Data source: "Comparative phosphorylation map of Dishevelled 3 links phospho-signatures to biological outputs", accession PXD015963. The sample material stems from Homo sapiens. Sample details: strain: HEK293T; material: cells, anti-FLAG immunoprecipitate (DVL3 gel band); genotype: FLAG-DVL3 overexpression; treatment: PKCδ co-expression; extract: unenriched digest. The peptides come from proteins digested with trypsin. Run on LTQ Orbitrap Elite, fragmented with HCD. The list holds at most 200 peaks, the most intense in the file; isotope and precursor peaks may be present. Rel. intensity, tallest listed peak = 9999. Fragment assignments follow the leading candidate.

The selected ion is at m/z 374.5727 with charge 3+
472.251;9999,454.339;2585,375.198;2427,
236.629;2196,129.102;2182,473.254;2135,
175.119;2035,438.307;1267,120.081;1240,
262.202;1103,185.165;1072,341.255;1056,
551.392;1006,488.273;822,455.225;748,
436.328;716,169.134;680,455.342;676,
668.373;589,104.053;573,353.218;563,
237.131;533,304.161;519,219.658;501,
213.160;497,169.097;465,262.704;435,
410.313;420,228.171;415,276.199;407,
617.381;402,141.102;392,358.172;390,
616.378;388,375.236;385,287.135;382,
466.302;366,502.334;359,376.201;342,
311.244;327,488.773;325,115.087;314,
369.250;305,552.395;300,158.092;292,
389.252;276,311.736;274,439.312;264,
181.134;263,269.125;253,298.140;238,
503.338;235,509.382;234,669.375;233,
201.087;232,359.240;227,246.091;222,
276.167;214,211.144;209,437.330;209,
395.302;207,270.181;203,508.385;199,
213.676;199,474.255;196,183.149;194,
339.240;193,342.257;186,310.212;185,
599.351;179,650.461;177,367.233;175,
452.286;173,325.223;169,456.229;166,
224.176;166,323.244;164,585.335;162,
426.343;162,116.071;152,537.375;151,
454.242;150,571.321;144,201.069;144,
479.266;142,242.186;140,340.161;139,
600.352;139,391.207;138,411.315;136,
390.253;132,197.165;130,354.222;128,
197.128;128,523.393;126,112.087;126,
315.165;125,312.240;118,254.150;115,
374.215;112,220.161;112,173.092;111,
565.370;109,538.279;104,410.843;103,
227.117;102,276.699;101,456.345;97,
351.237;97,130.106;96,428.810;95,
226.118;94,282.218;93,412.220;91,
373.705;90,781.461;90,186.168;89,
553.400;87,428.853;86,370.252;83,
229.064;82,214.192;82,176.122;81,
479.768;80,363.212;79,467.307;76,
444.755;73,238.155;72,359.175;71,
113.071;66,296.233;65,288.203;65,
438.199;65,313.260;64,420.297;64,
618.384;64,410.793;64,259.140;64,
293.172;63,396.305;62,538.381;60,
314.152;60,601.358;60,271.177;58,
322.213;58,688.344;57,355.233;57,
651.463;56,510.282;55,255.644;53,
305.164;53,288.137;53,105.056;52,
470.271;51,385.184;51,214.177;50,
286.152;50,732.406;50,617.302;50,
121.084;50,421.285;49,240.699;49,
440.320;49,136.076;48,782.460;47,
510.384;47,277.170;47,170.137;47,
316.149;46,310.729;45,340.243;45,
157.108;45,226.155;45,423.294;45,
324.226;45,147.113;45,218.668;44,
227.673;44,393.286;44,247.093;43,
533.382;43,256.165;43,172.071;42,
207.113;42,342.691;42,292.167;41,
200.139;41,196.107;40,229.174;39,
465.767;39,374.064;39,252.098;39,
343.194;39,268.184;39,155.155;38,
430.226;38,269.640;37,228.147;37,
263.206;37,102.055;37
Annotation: 175.119 [y1 +R], 304.161 [y2 +E], 472.251 [y4 +PA], 236.629 [y4(2+)], 571.321 [y5 +V], 668.373 [y6 +P], 781.461 [y7 +I], 213.160 [b2 +LV], 341.255 [b3 +K], 454.339 [b4 +I], 227.673 [b4(2+)], 551.392 [b5 +P], 276.199 [b5(2+)], 650.461 [b6 +V], 157.108 [y1-H2O], 158.092 [y1-NH3], 286.152 [y2-H2O], 287.135 [y2-NH3], 358.172 [y3-NH3], 454.242 [y4-H2O], 455.225 [y4-NH3], 323.244 [b3-H2O], 324.226 [b3-NH3], 436.328 [b4-H2O], 218.668 [b4-H2O(2+)], 533.382 [b5-H2O], 185.165 [a2], 313.260 [a3], 426.343 [a4], 523.393 [a5], 141.102 [int(PA-CO)], 169.097 [int(PA)], 169.134 [int(PV-CO)], 173.092 [int(AE-CO)], 183.149 [int(IP-CO)], 197.128 [int(PV)], 201.087 [int(AE)], 211.144 [int(IP)], 214.192 [int(KI-CO)], 228.171 [int(VK)], 242.186 [int(KI)], 298.140 [int(PAE)], 310.212 [int(IPV)], 339.240 [int(KIP)], 438.307 [int(VKIP)], 102.055 [E immonium], 112.087 [R-NH3 immonium], 170.137 [int(PV-CO) 13C], 176.122 [y1 13C], 186.168 [a2 13C], 229.174 [int(VK) 13C], 237.131 [y4(2+) 13C], 276.699 [b5(2+) 13C], 288.137 [y2-NH3 13C], 305.164 [y2 13C], 340.243 [int(KIP) 13C], 342.257 [b3 13C], 359.175 [y3-NH3 13C], 437.330 [b4-H2O 13C], 439.312 [int(VKIP) 13C], 455.342 [b4 13C], 456.229 [y4-NH3 13C], 456.345 [b4 13C2], 473.254 [y4 13C], 474.255 [y4 13C2], 552.395 [b5 13C], 553.400 [b5 13C2], 651.463 [b6 13C], 669.375 [y6 13C], 782.460 [y7 13C]
Match: LVKIPVPAER
Posterior probability: 99%
Mods: none | Calculated mass: 1120.6968 Da | Mass error: -0.5 ppm | Share of listed intensity explained: 60% | Source protein: Segment polarity protein dishevelled homolog DVL-2 (DVL2, O14641) | Protein positions: 28-37 | Organism: Homo sapiens | Precursor neutral mass: 1120.696 Da | Stretches of unproven order: L1-V2, P7-A8